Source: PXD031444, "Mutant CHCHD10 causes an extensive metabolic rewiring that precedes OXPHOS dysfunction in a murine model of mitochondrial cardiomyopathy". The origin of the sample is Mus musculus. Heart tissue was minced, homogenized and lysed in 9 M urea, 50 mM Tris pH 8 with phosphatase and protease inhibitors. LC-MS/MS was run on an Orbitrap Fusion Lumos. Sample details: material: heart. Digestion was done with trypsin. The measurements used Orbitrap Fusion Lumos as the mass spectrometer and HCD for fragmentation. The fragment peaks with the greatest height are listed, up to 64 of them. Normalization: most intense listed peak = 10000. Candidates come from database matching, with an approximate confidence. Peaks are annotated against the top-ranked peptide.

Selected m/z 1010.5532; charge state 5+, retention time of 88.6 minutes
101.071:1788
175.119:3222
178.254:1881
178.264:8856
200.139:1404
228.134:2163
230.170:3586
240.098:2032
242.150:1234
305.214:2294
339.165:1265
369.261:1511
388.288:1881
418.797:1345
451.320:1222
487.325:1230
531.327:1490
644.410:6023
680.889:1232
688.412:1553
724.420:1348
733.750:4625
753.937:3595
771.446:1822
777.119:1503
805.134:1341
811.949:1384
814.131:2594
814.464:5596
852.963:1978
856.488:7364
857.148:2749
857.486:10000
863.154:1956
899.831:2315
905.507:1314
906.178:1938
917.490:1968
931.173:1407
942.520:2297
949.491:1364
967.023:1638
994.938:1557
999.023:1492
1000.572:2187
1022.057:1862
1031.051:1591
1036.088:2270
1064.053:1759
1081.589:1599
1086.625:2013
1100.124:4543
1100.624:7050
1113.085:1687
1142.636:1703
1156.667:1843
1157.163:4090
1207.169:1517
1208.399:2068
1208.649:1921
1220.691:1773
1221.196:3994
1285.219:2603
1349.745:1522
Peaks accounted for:
175.119  y1 +R
531.327  y5
644.410  y6 +L
856.488  y8 +PD
688.412  y10++ +SK[+304.2071]
753.937  y11++ +M
949.491  y14++ +EM[+15.9949]D
999.023  y15++ +V
369.261  b1++ +[+304.2071]-K[+304.2071]
418.797  b2++ +V
487.325  b3++ +H
680.889  b6++ +EEE
1000.572  b11++
1036.088  b12++ +A
1100.124  b13++ +Q
733.750  b13+++
1156.667  b14++ +L
771.446  b14+++
1220.691  b15++ +Q
814.131  b15+++
1285.219  b16++ +E
857.148  b16+++
899.831  b17+++ +Q
942.520  b18+++ +Q
917.490  y14-CH4SO++
967.023  y15-CH4SO++
101.071  immonium Q
305.214  intact tag
814.464  b15+++ isotope
1100.624  b13++ isotope
1157.163  b14++ isotope
1221.196  b15++ isotope
Putative peptide: [+304.2071]-K[+304.2071]VHEEEIRELQAQLQEQQVQVEM[+15.9949]DMSK[+304.2071]PDLTAALR (prob. 75%) or [+304.2071]-K[+304.2071]VHEEEIRELQAQLQEQQVQVEMDM[+15.9949]SK[+304.2071]PDLTAALR (prob. 15%)
The fragments leave the site open.
Species: Mus musculus